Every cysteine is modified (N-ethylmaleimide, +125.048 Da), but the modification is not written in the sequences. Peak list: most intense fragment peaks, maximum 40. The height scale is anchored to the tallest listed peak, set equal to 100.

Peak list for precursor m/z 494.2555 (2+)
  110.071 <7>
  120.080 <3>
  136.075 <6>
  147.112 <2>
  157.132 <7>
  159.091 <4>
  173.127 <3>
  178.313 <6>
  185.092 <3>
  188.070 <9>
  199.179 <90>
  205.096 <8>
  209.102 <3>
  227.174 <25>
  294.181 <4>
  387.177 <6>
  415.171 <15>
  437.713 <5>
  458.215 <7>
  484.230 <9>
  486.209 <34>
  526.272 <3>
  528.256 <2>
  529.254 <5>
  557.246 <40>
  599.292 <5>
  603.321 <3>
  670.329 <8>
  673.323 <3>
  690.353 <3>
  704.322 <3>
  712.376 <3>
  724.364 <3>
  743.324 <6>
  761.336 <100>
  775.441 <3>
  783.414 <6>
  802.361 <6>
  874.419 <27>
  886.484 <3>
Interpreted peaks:
y1 +W	205.096
y4 +HAA	484.230
y7 +GGY	761.336
y8 +L	874.419
y8 2+	437.713
b2 +LL	227.174
b7	712.376
b8 +A	783.414
a2	199.179
int(HA)	209.102
int(GGYH)	415.171
immonium H	110.071
immonium Y	136.075
immonium W	159.091
Best match: LLGGYHAAW (prob. 0.99)
Molecular formula: C48H66N12O11
Mass error: -1.0 ppm
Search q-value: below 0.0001
Peptide ends: one end was not made by the enzyme
Order taken from the database: G3-Y5, H6-A7

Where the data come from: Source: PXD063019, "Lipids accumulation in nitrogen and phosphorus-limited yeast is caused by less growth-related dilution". The study's record names Yarrowia lipolytica and Rhodotorula toruloides. Recorded for this sample: strain: IFO0880; material: cells; method: label-free data-dependent acquisition, Orbitrap Fusion Lumos. The digest was prepared with trypsin. Ion dissociation was performed by HCD.